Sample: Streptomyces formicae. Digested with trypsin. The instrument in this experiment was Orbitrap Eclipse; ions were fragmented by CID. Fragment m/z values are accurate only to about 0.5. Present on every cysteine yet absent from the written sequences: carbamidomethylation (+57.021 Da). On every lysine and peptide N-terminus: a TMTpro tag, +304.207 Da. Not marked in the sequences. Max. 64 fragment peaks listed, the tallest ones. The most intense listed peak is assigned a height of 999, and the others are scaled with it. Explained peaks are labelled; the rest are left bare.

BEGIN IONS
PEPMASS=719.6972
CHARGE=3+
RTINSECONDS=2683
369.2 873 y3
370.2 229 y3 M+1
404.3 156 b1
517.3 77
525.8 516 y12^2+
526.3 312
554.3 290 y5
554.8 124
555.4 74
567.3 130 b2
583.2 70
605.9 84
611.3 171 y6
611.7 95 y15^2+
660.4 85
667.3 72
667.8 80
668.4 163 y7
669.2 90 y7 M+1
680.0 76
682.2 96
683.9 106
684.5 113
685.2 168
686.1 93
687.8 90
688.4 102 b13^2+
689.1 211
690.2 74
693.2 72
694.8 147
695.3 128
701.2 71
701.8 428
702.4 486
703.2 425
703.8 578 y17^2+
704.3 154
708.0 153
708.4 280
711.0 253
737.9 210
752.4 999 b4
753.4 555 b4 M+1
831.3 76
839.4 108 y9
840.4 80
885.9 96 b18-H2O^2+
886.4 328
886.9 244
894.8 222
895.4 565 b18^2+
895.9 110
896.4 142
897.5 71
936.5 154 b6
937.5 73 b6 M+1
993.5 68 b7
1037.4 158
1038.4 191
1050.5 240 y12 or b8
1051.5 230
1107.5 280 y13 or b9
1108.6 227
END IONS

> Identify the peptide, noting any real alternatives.
VYGQPSGGGPGGGNGGGQPPR, probability 99%